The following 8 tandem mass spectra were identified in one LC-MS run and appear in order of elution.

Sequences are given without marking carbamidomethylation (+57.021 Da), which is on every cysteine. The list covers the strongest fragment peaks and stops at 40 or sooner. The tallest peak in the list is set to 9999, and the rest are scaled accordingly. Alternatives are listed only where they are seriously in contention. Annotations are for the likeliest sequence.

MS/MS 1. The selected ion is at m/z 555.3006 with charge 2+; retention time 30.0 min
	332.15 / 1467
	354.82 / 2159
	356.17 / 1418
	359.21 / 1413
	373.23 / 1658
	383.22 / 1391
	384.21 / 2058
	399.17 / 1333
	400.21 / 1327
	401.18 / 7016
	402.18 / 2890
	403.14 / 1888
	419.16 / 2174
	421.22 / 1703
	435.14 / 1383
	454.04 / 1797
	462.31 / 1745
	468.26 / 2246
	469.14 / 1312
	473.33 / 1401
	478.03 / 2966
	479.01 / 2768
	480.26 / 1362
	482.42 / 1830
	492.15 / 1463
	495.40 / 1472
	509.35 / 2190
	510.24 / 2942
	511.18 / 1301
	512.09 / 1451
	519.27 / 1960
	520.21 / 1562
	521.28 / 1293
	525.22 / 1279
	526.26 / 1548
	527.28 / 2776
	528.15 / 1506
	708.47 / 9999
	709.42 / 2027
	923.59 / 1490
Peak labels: 708.47 [y6]; 354.82 [y6^2]; 384.21 [b4-H2O]; 709.42 [y6 isotope]; 482.42 [y4]; 462.31 [y8^2]; 923.59 [y8]; 512.09 [y9^2]
Best candidate: SVSQPEPLPR - firm, 99%
Molecular formula: C48H80N14O16; Theoretical neutral mass: 1108.5877 Da; Cleavages seen: 4 of 9; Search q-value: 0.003; Observed mass: 1108.587 Da

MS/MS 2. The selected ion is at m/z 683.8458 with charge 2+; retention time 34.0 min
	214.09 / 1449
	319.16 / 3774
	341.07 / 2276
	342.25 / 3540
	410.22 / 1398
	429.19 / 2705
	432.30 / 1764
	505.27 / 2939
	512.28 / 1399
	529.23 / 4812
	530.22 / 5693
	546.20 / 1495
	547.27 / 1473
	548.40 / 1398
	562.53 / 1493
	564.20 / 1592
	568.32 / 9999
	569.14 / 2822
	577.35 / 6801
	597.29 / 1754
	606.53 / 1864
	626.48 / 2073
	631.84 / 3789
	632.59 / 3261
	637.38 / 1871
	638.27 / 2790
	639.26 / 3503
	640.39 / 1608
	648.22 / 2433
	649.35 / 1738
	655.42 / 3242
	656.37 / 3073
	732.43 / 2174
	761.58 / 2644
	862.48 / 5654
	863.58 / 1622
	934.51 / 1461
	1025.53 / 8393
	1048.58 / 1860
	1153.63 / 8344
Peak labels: 1025.53 [y9]; 1153.63 [y10]; 577.35 [y10^2]; 862.48 [y8]; 319.16 [y3]; 342.25 [b3]; 632.59 [y6]; 505.27 [b4]; 761.58 [y7]; 606.53 [b5]; 1048.58 [b9]; 432.30 [y4]; 863.58 [y8 isotope]; 214.09 [b2]
Best candidate: NVQYTEEAITAK - firm, 99%
Molecular formula: C59H95N15O22; Theoretical neutral mass: 1365.6776 Da; Cleavages seen: 7 of 11; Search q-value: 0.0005; Observed mass: 1365.677 Da

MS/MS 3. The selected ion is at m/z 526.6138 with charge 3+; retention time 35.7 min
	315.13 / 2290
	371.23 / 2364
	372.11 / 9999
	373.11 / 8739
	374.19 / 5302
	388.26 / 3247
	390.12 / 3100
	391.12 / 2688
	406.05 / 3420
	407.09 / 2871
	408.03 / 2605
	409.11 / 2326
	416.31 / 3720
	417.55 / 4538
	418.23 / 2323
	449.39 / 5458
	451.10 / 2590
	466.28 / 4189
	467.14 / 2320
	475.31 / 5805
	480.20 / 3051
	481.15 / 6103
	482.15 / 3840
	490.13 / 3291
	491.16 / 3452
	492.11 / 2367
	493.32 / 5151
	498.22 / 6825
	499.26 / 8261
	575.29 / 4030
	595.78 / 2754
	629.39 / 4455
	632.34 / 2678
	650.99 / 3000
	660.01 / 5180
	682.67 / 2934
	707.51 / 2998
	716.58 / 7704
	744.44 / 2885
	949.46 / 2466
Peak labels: 716.58 [b14^2]; 498.22 [y4-H2O]; 475.31 [b10^2]; 660.01 [b13^2]; 417.55 [b9^2]; 629.39 [y5]; 575.29 [b6]; 416.31 [y7^2]; 388.26 [y3]; 707.51 [b14-H2O^2]; 744.44 [y6]; 595.78 [b12^2]; 632.34 [b7]; 949.46 [b10]; 371.23 [y3-NH3]; 315.13 [y5^2]
Best candidate: VHGAPLGDSDIQQLK - firm, 99%
Molecular formula: C68H112N20O23; Theoretical neutral mass: 1576.8209 Da; Cleavages seen: 8 of 14; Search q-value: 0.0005; Observed mass: 1576.820 Da

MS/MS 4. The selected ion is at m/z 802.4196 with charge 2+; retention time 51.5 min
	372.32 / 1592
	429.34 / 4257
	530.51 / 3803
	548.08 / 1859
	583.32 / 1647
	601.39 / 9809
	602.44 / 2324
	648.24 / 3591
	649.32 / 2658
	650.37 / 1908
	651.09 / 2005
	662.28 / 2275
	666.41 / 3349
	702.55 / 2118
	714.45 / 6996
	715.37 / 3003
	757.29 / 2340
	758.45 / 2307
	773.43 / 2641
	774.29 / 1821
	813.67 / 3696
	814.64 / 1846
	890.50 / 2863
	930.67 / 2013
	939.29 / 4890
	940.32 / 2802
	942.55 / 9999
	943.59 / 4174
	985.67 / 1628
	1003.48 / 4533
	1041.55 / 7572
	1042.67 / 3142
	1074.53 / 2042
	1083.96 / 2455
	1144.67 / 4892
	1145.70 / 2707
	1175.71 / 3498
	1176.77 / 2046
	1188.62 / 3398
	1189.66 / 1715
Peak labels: 942.55 [y9]; 601.39 [y6]; 1041.55 [y10]; 714.45 [y7]; 1003.48 [b9]; 429.34 [y4]; 943.59 [y9 isotope]; 530.51 [y5]; 813.67 [y8]; 1175.71 [b11]; 1188.62 [y11]; 1042.67 [y10 isotope]; 715.37 [y7 isotope]; 890.50 [b8]; 773.43 [b7-H2O]; 602.44 [y6 isotope]; 662.28 [b6]; 1176.77 [b11 isotope]; 1074.53 [b10]; 814.64 [y8 isotope]; 1189.66 [y11 isotope]; 583.32 [y6-H2O]; 985.67 [b9-H2O]; 372.32 [y3]
Best candidate: TGEQFVEVLATGPQK - firm, 99%
Molecular formula: C71H114N18O24; Theoretical neutral mass: 1602.8253 Da; Cleavages seen: 9 of 14; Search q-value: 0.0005; Observed mass: 1602.825 Da

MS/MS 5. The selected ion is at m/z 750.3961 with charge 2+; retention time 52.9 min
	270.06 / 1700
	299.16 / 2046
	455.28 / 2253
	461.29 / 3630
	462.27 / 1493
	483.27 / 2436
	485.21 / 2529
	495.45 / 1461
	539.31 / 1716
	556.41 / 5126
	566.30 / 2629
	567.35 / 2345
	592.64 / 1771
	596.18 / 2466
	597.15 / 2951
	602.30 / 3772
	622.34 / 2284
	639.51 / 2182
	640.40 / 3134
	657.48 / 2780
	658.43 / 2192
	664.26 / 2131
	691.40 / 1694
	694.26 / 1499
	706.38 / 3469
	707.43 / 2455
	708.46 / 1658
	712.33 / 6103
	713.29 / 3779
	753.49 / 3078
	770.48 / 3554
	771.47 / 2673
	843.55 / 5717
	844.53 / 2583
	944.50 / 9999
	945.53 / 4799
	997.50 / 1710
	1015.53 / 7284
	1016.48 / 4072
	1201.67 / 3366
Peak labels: 944.50 [y10]; 1015.53 [y11]; 843.55 [y9]; 556.41 [b5]; 945.53 [y10 isotope]; 1016.48 [y11 isotope]; 461.29 [y5]; 770.48 [b7]; 1201.67 [y12]; 640.40 [b6-NH3]; 657.48 [b6]; 844.53 [y9 isotope]; 485.21 [b4]; 639.51 [b6-H2O]; 299.16 [b3]; 539.31 [b5-NH3]; 997.50 [y11-H2O]; 462.27 [y5 isotope]
Best candidate: ANLWATLPGDGGVTK - good, 90%
Molecular formula: C67H106N18O21; Theoretical neutral mass: 1498.7780 Da; Cleavages seen: 6 of 14; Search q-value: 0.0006; Observed mass: 1498.778 Da

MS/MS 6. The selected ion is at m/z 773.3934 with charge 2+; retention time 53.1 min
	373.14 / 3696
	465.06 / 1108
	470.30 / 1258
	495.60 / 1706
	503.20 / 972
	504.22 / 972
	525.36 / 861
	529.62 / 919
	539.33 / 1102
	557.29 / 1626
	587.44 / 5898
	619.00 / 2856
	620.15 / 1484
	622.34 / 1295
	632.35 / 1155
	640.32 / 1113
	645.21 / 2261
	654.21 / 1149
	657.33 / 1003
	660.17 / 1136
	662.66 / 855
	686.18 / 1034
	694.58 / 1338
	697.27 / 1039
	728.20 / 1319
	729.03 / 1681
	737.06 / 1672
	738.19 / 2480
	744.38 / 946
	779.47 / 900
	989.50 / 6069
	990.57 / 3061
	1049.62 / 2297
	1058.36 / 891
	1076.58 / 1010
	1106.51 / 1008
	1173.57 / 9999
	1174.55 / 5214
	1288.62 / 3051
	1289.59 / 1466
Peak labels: 1173.57 [y11]; 989.50 [y9]; 587.44 [y11^2]; 1174.55 [y11 isotope]; 373.14 [b4]; 990.57 [y9 isotope]; 1288.62 [y12]; 557.29 [b6]; 1289.59 [y12 isotope]; 694.58 [y13^2]; 470.30 [b5]; 632.35 [y6]; 654.21 [b7]; 1076.58 [y10]; 503.20 [y5]; 779.47 [y7]
Best candidate: TGVDPSPLFEVEGAK - firm, 99%
Molecular formula: C69H108N16O24; Theoretical neutral mass: 1544.7722 Da; Cleavages seen: 9 of 14; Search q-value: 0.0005; Observed mass: 1544.772 Da

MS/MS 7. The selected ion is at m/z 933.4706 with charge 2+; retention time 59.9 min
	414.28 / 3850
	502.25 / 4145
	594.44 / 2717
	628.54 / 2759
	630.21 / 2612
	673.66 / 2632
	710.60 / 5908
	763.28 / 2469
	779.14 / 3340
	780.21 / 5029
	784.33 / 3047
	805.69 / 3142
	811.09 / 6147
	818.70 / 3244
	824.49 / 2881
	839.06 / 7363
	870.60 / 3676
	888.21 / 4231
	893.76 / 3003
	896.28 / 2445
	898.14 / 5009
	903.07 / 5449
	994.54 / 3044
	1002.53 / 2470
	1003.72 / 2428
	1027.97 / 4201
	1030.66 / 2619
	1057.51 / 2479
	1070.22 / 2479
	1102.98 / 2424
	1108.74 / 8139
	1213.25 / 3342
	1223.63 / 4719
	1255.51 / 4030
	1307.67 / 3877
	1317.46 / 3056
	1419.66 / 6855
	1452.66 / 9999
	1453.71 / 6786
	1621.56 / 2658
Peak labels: 1452.66 [b13]; 1108.74 [y10]; 1419.66 [y13]; 1453.71 [b13 isotope]; 710.60 [y13^2]; 1223.63 [y11]; 414.28 [y4]; 824.49 [y15^2]; 628.54 [y6]; 1057.51 [b10-H2O]
Best candidate: SMVEPVDPGYYTIPLGK - good, 90%
Molecular formula: C86H132N18O26S; Theoretical neutral mass: 1864.9281 Da; Cleavages seen: 6 of 16; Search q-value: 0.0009; Observed mass: 1864.927 Da

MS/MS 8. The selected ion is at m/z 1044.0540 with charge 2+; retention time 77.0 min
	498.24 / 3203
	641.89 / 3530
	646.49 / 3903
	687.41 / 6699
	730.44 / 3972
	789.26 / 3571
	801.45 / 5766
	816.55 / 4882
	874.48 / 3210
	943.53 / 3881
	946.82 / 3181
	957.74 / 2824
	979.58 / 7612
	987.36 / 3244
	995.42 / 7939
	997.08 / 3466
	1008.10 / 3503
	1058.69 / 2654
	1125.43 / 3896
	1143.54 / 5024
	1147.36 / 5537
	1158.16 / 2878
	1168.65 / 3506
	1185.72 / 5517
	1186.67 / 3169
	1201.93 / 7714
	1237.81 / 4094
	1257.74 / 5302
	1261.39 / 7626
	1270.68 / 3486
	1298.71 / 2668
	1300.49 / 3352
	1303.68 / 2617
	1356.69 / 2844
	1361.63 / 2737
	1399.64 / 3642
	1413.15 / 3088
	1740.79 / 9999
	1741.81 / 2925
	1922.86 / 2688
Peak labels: 1740.79 [b16]; 687.41 [y6]; 1185.72 [y10]; 1143.54 [b11]; 816.55 [y7]; 789.26 [b8]; 1186.67 [y10 isotope]; 1741.81 [b16 isotope]; 1922.86 [b18-H2O]; 1298.71 [y11]
Best candidate: [Acetyl]-TSGDPAAFIQLQEQIVTVK - good, 90%
Molecular formula: C93H151N23O31; Theoretical neutral mass: 2086.0946 Da; Cleavages seen: 6 of 18; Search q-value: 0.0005; Observed mass: 2086.093 Da

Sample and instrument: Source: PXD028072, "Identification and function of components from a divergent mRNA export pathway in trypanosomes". Sample from Trypanosoma cruzi Dm28c. Sample conditions: strain: Dm28c; genotype: wild type. The proteins underwent trypsin digestion. Run on LTQ Orbitrap XL ETD. Fragments were measured at unit resolution, so match them within 0.5 m/z.